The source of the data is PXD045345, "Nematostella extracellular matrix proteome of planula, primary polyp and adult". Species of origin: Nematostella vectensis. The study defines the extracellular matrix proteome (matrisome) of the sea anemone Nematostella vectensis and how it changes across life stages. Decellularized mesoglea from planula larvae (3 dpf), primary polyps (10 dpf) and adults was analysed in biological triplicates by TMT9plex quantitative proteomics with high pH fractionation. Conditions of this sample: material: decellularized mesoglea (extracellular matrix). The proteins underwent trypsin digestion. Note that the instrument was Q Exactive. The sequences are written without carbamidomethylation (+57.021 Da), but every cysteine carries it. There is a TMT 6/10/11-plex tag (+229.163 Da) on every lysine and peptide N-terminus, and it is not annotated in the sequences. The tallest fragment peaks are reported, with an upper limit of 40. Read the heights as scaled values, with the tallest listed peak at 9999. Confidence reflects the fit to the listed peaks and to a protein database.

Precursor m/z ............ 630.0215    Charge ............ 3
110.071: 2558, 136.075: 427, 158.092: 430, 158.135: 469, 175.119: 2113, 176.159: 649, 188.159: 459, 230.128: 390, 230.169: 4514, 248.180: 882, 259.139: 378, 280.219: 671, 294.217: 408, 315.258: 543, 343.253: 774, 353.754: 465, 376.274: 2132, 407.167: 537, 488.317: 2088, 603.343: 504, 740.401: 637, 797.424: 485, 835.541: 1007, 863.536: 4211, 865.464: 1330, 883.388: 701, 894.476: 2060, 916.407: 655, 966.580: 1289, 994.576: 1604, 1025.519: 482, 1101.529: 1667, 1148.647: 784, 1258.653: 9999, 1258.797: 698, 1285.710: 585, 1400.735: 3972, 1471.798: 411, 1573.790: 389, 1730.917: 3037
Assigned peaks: 175.119 y1, 488.317 y4, 603.343 y5, 740.401 y6, 797.424 y7, 894.476 y8, 1025.519 y9, 294.217 b1++, 863.536 b3, 994.576 b4, 1148.647 b6, 1285.710 b7, 1400.735 b8, 158.092 y1-NH3, 259.139 y2-NH3, 835.541 a3, 966.580 a4, 407.167 int. PGHD, 110.071 imm. H, 230.169 tag ion
Peptide call: KFEMPGHDVLTR
Certainty: 99%
Mods: only the fixed ones
Elemental formula: C79[13C]8H140N20[15N]2O22S
Calculated mass: 1887.0442 Da
Bonds covered: 8 of 11
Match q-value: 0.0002
Source protein: 2-oxoglutarate dehydrogenase complex component E1 (NEMVEDRAFT_v1g189628, A7SGK7)
Location: 171-182
Protein's organism: Nematostella vectensis
Measured neutral mass: 1887.043 Da